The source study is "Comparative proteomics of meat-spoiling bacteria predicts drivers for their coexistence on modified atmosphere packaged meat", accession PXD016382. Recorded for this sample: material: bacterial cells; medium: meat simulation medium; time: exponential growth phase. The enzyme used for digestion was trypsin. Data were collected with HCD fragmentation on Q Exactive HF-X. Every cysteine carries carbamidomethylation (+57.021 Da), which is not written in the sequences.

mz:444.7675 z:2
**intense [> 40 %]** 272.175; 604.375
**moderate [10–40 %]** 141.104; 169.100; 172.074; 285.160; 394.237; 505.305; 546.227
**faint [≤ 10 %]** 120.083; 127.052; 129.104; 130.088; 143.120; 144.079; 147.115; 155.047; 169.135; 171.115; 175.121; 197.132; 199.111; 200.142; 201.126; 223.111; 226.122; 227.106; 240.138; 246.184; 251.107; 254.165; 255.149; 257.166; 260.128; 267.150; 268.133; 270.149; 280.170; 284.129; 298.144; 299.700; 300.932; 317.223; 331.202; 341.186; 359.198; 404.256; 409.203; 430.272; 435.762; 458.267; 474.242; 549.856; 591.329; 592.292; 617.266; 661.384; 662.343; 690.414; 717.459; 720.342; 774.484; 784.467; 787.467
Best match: NGIVTSAVK - 99%
Mods: none | Formula: C38H69N11O13 | Theoretical neutral mass: 887.5076 Da | Bond coverage: 8 of 8 | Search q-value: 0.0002 | Protein: Tex family protein (RAK27_02240, A0AAW9K2F2) | Position in protein: 192-200
Ions assigned: 147.115 [y1 +K], 246.184 [y2 +V], 317.223 [y3 +A], 404.256 [y4 +S], 505.305 [y5 +T], 604.375 [y6 +V], 717.459 [y7 +I], 774.484 [y8 +G], 172.074 [b2 +NG], 285.160 [b3 +I], 129.104 [y1-H2O], 130.088 [y1-NH3], 155.047 [b2-NH3], 267.150 [b3-H2O], 268.133 [b3-NH3], 144.079 [a2], 257.166 [a3], 435.762 [p-H2O^2], 260.128 [int TSA], 359.198 [int VTSA]